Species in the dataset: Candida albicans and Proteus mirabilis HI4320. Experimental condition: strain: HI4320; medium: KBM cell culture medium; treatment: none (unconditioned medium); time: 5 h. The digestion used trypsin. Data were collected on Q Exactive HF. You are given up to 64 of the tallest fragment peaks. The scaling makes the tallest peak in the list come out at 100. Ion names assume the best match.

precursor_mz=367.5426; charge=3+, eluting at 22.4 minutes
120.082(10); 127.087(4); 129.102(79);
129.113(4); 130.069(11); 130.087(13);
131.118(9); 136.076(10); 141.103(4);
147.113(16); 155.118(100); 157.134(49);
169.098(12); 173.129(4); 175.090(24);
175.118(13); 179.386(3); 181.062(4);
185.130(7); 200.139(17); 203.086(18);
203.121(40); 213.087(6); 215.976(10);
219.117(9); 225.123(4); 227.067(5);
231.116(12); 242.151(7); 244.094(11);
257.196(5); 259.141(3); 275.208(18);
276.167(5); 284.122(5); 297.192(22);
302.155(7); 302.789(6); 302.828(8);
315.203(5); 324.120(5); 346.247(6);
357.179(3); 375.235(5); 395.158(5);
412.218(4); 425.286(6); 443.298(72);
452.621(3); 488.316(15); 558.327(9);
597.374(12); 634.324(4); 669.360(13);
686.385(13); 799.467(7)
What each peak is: 129.102: y1-H2O+; 130.087: y1-NH3+; 147.113: y1+; 203.121: a2+; 231.116: b2+; 257.196: y2-H2O+; 275.208: y2+; 284.122: int(DPA); 297.192: int(PAK); 302.155: b3+; 346.247: y3+; 357.179: int(LQD); 412.218: int(DPAK); 425.286: y4-H2O+; 443.298: y4+; 558.327: y5+; 669.360: y6-NH3+; 686.385: y6+; 799.467: y7+
First choice: VMALQDPAKK (secure, 99%)
Mods: none
Formula: C48H85N13O14S
Monoisotopic mass: 1099.6060 Da
Mass error: +0.0 ppm
Explained intensity: 45%
Bonds covered: 8 of 9
Protein match: Tryptophan--tRNA ligase (trpS, B4F0B6)
Location: 194-203
Taxon: Proteus mirabilis
Neutral mass: 1099.606 Da
Residues the ladder does not order: V1-M2